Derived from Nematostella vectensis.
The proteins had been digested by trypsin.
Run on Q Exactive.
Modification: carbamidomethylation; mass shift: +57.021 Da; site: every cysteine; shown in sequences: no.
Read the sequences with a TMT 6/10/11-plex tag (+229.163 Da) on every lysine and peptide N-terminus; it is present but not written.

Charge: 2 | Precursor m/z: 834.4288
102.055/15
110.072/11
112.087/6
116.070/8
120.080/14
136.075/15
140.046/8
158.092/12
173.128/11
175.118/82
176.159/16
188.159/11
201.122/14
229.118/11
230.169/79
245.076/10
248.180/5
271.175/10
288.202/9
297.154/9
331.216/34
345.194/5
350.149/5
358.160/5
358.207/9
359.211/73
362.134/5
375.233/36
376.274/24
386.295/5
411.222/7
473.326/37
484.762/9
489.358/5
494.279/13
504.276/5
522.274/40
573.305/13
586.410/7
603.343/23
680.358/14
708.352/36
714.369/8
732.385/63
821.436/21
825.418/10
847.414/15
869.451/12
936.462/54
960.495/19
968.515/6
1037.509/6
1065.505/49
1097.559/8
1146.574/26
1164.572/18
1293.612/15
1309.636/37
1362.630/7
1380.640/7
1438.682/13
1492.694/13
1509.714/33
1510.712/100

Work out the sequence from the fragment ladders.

The precursor ion at m/z 834.4288 carries charge 2+, so its neutral mass is 1666.843 Da.

The y series is read from the C-terminus and starts from water plus a proton (19.018):
y1 175.118: +156.100 = R
y2 288.202: +113.084 = L/I
y3 375.233: +87.031 = S
y4 504.276: +129.043 = E
y5 603.343: +99.067 = V
y6 732.385: +129.042 = E
y7 847.414: +115.029 = D
y8 960.495: +113.081 = L/I
y9 1146.574: +186.079 = W
y10 1309.636: +163.062 = Y
Spacing between the final y ion and MH+: 358.21 = E with the terminal +229.16

The b series is read from the N-terminus and starts from a proton (1.007):
b1 359.211: +358.204 = E with the terminal +229.16
b2 522.274: +163.063 = Y
b3 708.352: +186.078 = W
b4 821.436: +113.084 = L/I
b5 936.462: +115.026 = D
b6 1065.505: +129.043 = E
b7 1164.572: +99.067 = V
b8 1293.612: +129.040 = E
b9 1380.640: +87.028 = S
Last b -> MH+ - H2O (whole peptide): 269.20 = tentatively L/I + R, order unknown

It matches EYWLDEVESLR, which is 1666.841 Da by calculation. The ladders do not distinguish L from I.

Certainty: 99%
Peaks accounted for:
175.12  y1 +R
288.20  y2 +L
375.23  y3 +S
504.28  y4 +E
603.34  y5 +V
732.39  y6 +E
847.41  y7 +D
960.50  y8 +L
1146.57  y9 +W
1309.64  y10 +Y
359.21  b1 +E
522.27  b2 +Y
708.35  b3 +W
821.44  b4 +L
936.46  b5 +D
1065.51  b6 +E
1164.57  b7 +V
1293.61  b8 +E
1380.64  b9 +S
158.09  y1-NH3
271.18  y2-NH3
358.21  y3-NH3
714.37  y6-H2O
1362.63  b9-H2O
331.22  a1
494.28  a2
680.36  a3
1037.51  a6
825.42  parent-H2O 2+
173.13  internal SL-CO
201.12  internal SL
229.12  internal LD
245.08  internal DE
350.15  internal YW
358.16  internal LDE
102.06  E immonium
112.09  R-NH3 immonium
136.08  Y immonium
230.17  intact tag